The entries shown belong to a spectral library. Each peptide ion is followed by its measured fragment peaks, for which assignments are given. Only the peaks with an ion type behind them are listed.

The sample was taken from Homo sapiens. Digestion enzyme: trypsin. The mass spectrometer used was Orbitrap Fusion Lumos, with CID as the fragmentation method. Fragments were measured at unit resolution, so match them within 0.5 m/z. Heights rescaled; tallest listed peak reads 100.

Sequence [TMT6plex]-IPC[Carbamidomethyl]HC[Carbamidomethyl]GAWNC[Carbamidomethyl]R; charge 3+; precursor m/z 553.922
```text
{343.28, 14} (b1)
{369.29, 35} (b4++)
{432.23, 14} (y3-NH3)
{449.28, 81} (y3)
{462.25, 24} (y7++)
{477.73, 32} (b6++)
{513.34, 42} (b7++)
{530.79, 21} (y8++)
{548.06, 11} (prec-H2O+++)
{600.42, 51} (b3)
{606.33, 8} (b8++)
{635.35, 44} (y4)
{659.33, 13} (y10++)
{663.36, 11} (b9++)
{706.39, 21} (y5)
{737.46, 32} (b4)
{763.40, 100} (y6)
{764.38, 9} (y6 isotope)
{923.46, 57} (y7)
```
Posterior probability: 99%

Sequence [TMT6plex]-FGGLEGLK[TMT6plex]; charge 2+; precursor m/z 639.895
```text
{349.27, 25} (a1)
{376.32, 52} (y1)
{434.31, 18} (b2)
{474.27, 42} (b3-NH3)
{491.25, 18} (b3)
{546.45, 99} (y3)
{631.05, 100} (prec-H2O++)
{675.51, 31} (y4)
{705.52, 17} (a5)
{733.49, 76} (b5)
{845.68, 21} (y6)
{902.62, 74} (y7)
{903.62, 49} (b7)
```
Posterior probability: 99%